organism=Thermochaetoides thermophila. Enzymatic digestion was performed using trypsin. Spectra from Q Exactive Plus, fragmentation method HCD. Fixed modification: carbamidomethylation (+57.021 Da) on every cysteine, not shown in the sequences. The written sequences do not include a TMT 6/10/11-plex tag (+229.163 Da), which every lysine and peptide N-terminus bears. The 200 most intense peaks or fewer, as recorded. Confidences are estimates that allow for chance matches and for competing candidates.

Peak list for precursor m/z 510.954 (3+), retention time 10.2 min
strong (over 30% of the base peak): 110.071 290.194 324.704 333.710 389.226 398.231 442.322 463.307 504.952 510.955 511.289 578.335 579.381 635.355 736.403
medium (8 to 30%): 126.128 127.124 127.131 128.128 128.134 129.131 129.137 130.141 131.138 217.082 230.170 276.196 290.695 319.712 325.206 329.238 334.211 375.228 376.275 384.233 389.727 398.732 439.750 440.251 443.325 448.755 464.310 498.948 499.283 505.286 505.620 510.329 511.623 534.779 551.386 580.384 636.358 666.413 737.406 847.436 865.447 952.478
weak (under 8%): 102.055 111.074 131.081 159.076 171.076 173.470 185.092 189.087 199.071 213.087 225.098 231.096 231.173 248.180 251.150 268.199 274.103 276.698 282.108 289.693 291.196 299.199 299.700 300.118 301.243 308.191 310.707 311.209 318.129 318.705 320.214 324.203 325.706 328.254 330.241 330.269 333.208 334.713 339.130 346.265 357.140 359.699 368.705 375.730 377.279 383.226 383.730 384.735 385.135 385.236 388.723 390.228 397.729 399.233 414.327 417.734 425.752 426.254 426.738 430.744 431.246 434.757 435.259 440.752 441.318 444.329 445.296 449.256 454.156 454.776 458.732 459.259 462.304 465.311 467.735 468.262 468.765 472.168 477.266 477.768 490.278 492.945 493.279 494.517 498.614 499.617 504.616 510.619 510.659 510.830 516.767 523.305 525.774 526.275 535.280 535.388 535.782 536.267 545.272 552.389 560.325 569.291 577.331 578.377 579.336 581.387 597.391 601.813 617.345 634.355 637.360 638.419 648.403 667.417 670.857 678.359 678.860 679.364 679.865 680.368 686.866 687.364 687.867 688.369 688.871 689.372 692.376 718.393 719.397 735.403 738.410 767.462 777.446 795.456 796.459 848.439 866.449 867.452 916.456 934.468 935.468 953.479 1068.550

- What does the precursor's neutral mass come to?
  Multiplying (m/z − 1.00728) by 3 gives a neutral mass of 1529.840 Da.

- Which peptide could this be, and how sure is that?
  VLHSETGDSK
Confidence: confident, 99%
Close rivals: none

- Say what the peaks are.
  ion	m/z
imm(E)	102.055
imm(H)	110.071
imm(H) isotope	111.074
tag reporter	126.128
tag reporter	127.124
tag reporter	127.131
tag reporter	128.128
tag reporter	128.134
tag reporter	129.131
tag reporter	129.137
tag reporter	130.141
internal TG-CO	131.081
tag reporter	131.138
internal TG	159.076
internal SE-CO	189.087
internal SE-H2O	199.071
internal ET-H2O	213.087
internal SE	217.082
internal HS	225.098
cleaved tag	230.170
internal ET	231.096
cleaved tag isotope	231.173
internal LH	251.150
internal TGD	274.103
b3++	290.194
b3++ isotope	290.695
b3++ 2nd isotope	291.196
internal SET-H2O	300.118
a1	301.243
internal SET	318.129
b4-H2O++	324.704
b4-H2O++ isotope	325.206
b4-H2O++ 2nd isotope	325.706
b1	329.238
b1 isotope	330.241
b4++	333.710
b4++ isotope	334.211
b4++ 2nd isotope	334.713
y5-H2O++	359.699
y5++	368.705
y1	376.275
y1 isotope	377.279
b5-H2O++	389.226
b5-H2O++ isotope	389.727
b5-H2O++ 2nd isotope	390.228
b5++	398.231
b5++ isotope	398.732
b5++ 2nd isotope	399.233
a2	414.327
b6-H2O++	439.750
b6-H2O++ isotope	440.251
b6-H2O++ 2nd isotope	440.752
b2	442.322
b2 isotope	443.325
b2 2nd isotope	444.329
y2-H2O	445.296
b6++	448.755
b6++ isotope	449.256
y2	463.307
y2 isotope	464.310
y2 2nd isotope	465.311
y7-H2O++	467.735
b7-H2O++	468.262
b7-H2O++ isotope	468.765
b7++	477.266
b7++ isotope	477.768
p-H2O+++	504.952
p-H2O+++ isotope	505.286
p-H2O+++ 2nd isotope	505.620
p+++	510.955
p+++ isotope	511.289
p+++ 2nd isotope	511.623
b8-H2O++	525.774
b8-H2O++ isotope	526.275
b8++	534.779
b8++ isotope	535.280
b8++ 2nd isotope	535.782
y8-H2O++	536.267
y8++	545.272
a3	551.386
a3 isotope	552.389
y3-H2O	560.325
b9-H2O++	569.291
y3	578.335
y3 isotope	579.336
b3	579.381
b3 isotope	580.384
b3 2nd isotope	581.387
y9++	601.813
y4-H2O	617.345
y4	635.355
y4 isotope	636.358
y4 2nd isotope	637.360
a4	638.419
b4-H2O	648.403
b4	666.413
b4 isotope	667.417
y5-H2O	718.393
y5-H2O isotope	719.397
y5	736.403
y5 isotope	737.406
y5 2nd isotope	738.410
a5	767.462
b5-H2O	777.446
b5	795.456
b5 isotope	796.459
y6-H2O	847.436
y6-H2O isotope	848.439
y6	865.447
y6 isotope	866.449
y6 2nd isotope	867.452
y7-H2O	934.468
y7-H2O isotope	935.468
y7	952.478
y7 isotope	953.479
b8	1068.550

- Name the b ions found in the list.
  b1, b2, b3, b4, b5, b6, b7 and b8.

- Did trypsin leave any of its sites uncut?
  Zero missed sites.